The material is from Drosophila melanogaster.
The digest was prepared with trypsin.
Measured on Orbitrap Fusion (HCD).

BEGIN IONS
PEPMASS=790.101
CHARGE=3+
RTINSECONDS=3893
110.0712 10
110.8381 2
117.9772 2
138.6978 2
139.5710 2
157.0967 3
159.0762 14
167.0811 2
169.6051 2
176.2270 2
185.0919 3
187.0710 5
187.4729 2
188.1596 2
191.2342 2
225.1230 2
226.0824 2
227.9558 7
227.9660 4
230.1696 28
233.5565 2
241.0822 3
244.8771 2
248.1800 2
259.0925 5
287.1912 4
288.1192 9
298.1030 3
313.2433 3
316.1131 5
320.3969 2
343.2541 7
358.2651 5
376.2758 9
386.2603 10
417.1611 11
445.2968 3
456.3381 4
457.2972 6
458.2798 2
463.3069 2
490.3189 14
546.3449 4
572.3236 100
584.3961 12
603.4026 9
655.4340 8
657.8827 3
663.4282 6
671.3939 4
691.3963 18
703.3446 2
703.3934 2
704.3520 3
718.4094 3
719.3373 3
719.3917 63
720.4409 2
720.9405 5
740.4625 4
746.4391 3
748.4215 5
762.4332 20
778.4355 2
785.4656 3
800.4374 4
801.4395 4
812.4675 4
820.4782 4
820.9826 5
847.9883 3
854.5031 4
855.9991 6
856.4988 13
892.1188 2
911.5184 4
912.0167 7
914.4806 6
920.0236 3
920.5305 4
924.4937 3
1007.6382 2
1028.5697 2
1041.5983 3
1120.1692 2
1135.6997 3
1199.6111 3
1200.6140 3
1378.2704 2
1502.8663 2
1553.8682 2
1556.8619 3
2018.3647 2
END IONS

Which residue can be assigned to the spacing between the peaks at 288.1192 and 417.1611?
Gap of 129.0419 observed, consistent with residue mass 129.0426 for glutamate (E).

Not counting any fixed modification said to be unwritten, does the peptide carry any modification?
Yes, this peptide carries a TMT 6/10/11-plex tag on K11 and a TMT 6/10/11-plex tag on K17.

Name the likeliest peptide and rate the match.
{"TGEELQAAEDK(tmt)INHLNK(tmt)": "99%"}

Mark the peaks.
mz,ion
110.0712,H immonium
159.0762,b2
230.1696,intact tag
288.1192,b3
358.2651,y1-H2O
376.2758,y1
417.1611,b4
490.3189,y2
603.4026,y3
720.4409,y8++
740.4625,y4
820.4782,y10++
820.9826,y10++ 13C
854.5031,y5
855.9991,y11++
911.5184,y12-NH3++
912.0167,y12-NH3++ 13C
920.0236,y12++
920.5305,y12++ 13C

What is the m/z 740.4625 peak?
The identity of the m/z 740.4625 peak is y4: the last 4 residues (HLNK), charge 1+.

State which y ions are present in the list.
y1, y2, y3, y4, y5, y8, y10, y11 and y12.

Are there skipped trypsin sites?
Missed after K11; count 1.